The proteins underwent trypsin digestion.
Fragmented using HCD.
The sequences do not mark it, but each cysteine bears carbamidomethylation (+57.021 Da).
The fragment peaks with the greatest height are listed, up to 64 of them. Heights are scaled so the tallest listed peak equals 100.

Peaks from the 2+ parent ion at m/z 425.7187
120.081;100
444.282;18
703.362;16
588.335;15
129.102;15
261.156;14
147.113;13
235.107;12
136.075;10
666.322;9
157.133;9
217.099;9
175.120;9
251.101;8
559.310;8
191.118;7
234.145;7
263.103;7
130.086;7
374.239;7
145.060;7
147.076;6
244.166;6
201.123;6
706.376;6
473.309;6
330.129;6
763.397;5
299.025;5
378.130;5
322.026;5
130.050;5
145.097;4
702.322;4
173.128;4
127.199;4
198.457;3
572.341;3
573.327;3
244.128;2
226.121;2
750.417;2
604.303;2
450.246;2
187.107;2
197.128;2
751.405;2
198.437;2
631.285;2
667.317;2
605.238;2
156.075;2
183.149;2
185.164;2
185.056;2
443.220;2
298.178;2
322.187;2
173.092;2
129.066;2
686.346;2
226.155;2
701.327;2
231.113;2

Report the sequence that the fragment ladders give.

The precursor sits at m/z 425.7187 with charge 2+, so the neutral mass is 849.423 Da.

y ladder from the C-terminus, baseline water + proton = 19.018:
y1 147.113: +128.095 = K
y2 261.156: +114.043 = N
y3 374.239: +113.083 = L/I
y4 473.309: +99.070 = V
y5 588.335: +115.026 = D
y6 703.362: +115.027 = D
Last y ion to MH+: 147.07 = F

b series read N-terminus first; origin at a proton (1.007):
b2 263.103: +262.096 = possibly D + F, or M + M
b3 378.130: +115.027 = D

Sequence matched: FDDVLNK (theoretical mass 849.423 Da). Caveat: nothing in these steps tells L from I.

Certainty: 95%
Identified fragments:
- y1, 147.11
- y2, 261.16
- y3, 374.24
- y4, 473.31
- y5, 588.34
- y6, 703.36
- b2, 263.10
- b3, 378.13
- y1-18, 129.10
- y1-17, 130.09
- y2-17, 244.13
- a2, 235.11
- int(DDV), 330.13
- imm. F, 120.08